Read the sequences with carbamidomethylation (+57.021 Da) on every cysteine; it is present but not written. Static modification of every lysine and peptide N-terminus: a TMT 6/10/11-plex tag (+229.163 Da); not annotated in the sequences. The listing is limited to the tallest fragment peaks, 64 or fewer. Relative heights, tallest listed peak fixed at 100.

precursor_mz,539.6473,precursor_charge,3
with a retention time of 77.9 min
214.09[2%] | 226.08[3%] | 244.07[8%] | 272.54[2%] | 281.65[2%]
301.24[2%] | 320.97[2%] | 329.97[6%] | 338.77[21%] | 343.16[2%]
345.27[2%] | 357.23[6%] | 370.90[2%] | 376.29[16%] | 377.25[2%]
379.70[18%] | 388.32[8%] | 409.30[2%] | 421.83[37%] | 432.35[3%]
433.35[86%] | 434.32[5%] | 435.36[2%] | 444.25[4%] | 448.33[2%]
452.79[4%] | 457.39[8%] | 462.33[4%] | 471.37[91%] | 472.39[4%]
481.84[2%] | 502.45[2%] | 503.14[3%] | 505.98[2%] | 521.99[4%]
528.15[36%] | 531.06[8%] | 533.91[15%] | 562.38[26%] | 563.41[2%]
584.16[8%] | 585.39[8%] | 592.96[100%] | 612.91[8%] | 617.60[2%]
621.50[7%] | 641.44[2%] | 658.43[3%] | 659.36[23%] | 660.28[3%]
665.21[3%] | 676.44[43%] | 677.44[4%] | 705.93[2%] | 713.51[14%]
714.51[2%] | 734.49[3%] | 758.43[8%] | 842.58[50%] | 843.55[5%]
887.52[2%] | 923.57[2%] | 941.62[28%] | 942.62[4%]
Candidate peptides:
1. IEIQEVNEGK (prob. 99%)
Calculated monoisotopic mass: 1615.9187 Da
Explained intensity: 84%
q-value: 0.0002
Protein: Sperm-associated antigen 1 (SPAG1, Q07617)
Location: 756-765
Species: Homo sapiens
Measured neutral mass: 1615.920 Da
Order not fixed by the main ion series: I1-Q4
Explained peaks:
  376.29 y1 +K
  433.35 y2 +G
  562.38 y3 +E
  676.44 y4 +N
  338.77 y4²⁺
  388.32 y5²⁺ +V
  452.79 y6²⁺ +E
  713.51 b4
  842.58 b5 +E
  421.83 b5²⁺
  941.62 b6 +V
  471.37 b6²⁺
  528.15 b7²⁺ +N
  592.96 b8²⁺ +E
  621.50 b9²⁺ +G
  658.43 y4-H2O
  659.36 y4-NH3
  758.43 y5-NH3
  462.33 b6-H2O²⁺
  379.70 y5-NH3²⁺ or y5-H2O²⁺
  533.91 precursor-H2O³⁺
  377.25 y1+i
  434.32 y2+i
  563.41 y3+i
  660.28 y4-NH3+i
  677.44 y4+i
  714.51 b4+i
  843.55 b5+i
  942.62 b6+i

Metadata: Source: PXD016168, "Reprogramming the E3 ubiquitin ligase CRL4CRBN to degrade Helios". Taxon: Homo sapiens. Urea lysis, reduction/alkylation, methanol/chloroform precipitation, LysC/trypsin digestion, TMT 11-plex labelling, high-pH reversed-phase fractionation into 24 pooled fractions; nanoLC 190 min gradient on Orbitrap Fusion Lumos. The sample: run type: fraction series; strain: Jurkat; material: cells; health: T-cell acute lymphoblastic leukemia cell line; time: 4 hours; tmt channels: vehicle (DMSO) x3, ALV1 1 µM, ALV2 1 µM; fraction: 15. The peptides result from digestion with trypsin. The instrument in this experiment was Orbitrap Fusion Lumos; ions were fragmented by CID. Fragment masses are of low resolution, good to about 0.5 m/z.